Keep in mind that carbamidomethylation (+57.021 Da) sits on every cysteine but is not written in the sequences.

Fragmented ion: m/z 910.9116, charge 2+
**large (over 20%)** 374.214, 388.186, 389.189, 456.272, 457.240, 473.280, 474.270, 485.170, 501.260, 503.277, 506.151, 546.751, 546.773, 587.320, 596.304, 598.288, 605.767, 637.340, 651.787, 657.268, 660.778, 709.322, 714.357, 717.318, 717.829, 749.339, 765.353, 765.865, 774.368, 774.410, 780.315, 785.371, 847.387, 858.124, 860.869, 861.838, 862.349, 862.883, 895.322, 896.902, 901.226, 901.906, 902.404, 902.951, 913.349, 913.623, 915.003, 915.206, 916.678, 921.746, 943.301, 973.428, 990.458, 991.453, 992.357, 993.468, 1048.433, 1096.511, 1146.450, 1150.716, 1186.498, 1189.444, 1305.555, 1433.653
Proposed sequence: [-18.0106]-EYILNDTGCHYVGAAR (prob. 0.40); or none of these (prob. 0.60)
Measured neutral mass: 1819.809 Da
Peak identities: {"374.214": "y4+", "388.186": "b3+", "473.280": "y5+", "598.288": "b5-NH3+", "651.787": "y12-H2O++", "765.353": "y14-NH3++", "901.906": "precursor-H2O++", "902.404": "precursor-NH3++", "973.428": "y9-NH3+", "990.458": "y9+", "1048.433": "b9+", "1433.653": "y13+"}

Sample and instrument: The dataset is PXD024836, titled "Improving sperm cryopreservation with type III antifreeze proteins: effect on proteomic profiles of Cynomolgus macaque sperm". Conditions of this sample: organism: Macaca fascicularis; material: sperm. The enzyme used for digestion was trypsin. Mass spectrometer used: timsTOF Pro.